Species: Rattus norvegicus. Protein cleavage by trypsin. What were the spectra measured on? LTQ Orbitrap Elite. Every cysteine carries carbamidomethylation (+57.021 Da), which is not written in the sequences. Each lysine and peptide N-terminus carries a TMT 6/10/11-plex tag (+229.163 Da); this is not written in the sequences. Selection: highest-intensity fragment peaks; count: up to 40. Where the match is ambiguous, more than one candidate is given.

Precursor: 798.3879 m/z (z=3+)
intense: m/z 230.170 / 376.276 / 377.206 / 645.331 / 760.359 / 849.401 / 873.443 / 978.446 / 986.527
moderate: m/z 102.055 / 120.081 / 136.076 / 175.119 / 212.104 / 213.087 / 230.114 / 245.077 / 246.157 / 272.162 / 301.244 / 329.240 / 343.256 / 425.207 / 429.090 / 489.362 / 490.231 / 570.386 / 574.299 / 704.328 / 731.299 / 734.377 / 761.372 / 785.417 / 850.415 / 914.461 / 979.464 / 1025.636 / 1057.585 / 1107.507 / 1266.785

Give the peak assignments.
175.12  y1
246.16  y2
574.30  y5
645.33  y6
760.36  y7
873.44  y8
986.53  y9
377.21  b1
734.38  b4
849.40  b5
978.45  b6
212.10  internal TQ-H2O
230.11  internal TQ
245.08  internal DE
102.06  E immonium
136.08  Y immonium
230.17  tag ion

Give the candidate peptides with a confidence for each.
M(+15.99)PPYDEETQAIIDAAQEAR
Estimated confidence: firm, 99%